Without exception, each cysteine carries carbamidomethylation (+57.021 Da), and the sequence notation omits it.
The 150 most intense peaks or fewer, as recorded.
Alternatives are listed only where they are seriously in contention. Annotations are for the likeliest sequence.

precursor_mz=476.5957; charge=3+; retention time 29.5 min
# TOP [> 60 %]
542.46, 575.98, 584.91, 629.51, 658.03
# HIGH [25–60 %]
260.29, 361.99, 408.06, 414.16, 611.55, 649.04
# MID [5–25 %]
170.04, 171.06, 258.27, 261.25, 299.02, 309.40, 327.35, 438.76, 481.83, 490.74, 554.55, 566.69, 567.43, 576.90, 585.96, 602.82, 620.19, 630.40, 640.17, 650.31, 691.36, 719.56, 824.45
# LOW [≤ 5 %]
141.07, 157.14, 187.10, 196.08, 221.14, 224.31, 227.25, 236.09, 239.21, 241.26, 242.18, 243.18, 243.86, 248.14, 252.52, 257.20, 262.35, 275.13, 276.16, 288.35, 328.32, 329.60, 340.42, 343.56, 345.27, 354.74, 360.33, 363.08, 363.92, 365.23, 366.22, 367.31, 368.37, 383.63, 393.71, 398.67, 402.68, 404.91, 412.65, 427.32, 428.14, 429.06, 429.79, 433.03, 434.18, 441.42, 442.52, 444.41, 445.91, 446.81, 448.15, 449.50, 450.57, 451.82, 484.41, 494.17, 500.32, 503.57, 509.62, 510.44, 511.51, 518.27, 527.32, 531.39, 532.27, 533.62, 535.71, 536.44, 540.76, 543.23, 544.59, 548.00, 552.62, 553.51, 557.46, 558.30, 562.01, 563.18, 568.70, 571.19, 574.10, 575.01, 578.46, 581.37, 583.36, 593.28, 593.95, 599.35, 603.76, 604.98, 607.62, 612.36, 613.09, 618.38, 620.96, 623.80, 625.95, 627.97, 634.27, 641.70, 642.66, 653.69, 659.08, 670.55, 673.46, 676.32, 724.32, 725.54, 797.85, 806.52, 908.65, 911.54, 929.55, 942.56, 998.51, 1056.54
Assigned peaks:
ion	m/z
y2	260.29
y5	618.38
y10(2+)	542.46
y10(3+)	361.99
y12(2+)	629.51
y13(2+)	658.03
b3	258.27
b4	345.27
b12(2+)	584.91
y13-H2O(2+)	649.04
b4-H2O	327.35
b12-H2O(2+)	575.98
y7-H2O(2+) or y7-NH3(2+)	408.06
y12-H2O(3+) or a5	414.16
Matches:
1. LGSSPGPITDKDIK | secure
PTMs: none | Elemental formula: C62H106N16O22 | Theoretical neutral mass: 1426.7668 Da | Cleavages seen: 6 of 13 | Order not shown by the fragments: P5-T9, D10-D12, I13-K14

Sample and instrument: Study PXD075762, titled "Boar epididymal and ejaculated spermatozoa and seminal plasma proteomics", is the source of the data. Sample source (organism): Sus scrofa domesticus. The study characterises the proteomes of boar epididymal spermatozoa, ejaculated spermatozoa and seminal plasma to identify seminal plasma proteins bound to ejaculated sperm. Pooled samples from several boars were separated by SDS-PAGE into 20 gel bands each, and each band was analysed by nanoLC-MS/MS, in technical triplicate for the sperm samples. Sample details: strain: Pietrain; material: ejaculated spermatozoa; health: mature fertile; fraction: gel band 3; extract: SDS extraction, SDS-PAGE in-gel tryptic digest. Digested with trypsin. MS2 spectra: CID, acquired on LTQ Orbitrap Velos. Fragment m/z values are accurate only to about 0.5.